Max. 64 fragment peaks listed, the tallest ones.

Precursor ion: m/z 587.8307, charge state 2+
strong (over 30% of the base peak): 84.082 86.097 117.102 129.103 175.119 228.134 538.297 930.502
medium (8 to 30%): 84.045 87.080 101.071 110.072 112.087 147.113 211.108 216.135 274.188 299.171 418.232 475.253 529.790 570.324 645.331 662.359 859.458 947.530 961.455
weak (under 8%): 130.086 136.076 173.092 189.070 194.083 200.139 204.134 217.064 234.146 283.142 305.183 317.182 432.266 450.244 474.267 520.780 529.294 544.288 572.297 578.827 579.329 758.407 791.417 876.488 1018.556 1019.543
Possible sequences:
1. VQATLTETRR - 99%
Modifications: none
Intensity explained: 54%
Bonds covered: 6 of 9
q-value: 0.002
Residues whose order the peaks leave open: T4-L5, T6-E7, T8-R9
Matched peaks: 84.045 -> Imm-E-H2O, 86.097 -> Imm-L/I, 101.071 -> Imm-Q, 112.087 -> Imm-R-NH3, 173.092 -> int AT, 175.119 -> y(1), 200.139 -> a(2), 211.108 -> b(2)-NH3, 228.134 -> b(2), 299.171 -> b(3), 432.266 -> y(3), 474.267 -> y(8)++, 529.294 -> y(9)-H2O++, 538.297 -> y(9)++, 544.288 -> y(4)-NH3, 578.827 -> p-H2O++, 579.329 -> p-H2O++ isotope, 645.331 -> y(5)-NH3, 662.359 -> y(5), 859.458 -> y(7)-NH3, 876.488 -> y(7), 930.502 -> y(8)-NH3, 947.530 -> y(8)

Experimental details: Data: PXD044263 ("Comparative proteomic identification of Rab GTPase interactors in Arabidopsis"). This one is from Arabidopsis thaliana. Experimental condition: strain: Col-0; material: roots; treatment: naphthyl acetic acid; dose: 5 µM; time: 3 days after treatment (17 days growth); medium: 0.3x Murashige and Skoog, 1% sucrose, liquid; extract: anti-GFP co-immunoprecipitation of crosslinked microsomes. Enzyme: trypsin. Data acquired on Q Exactive.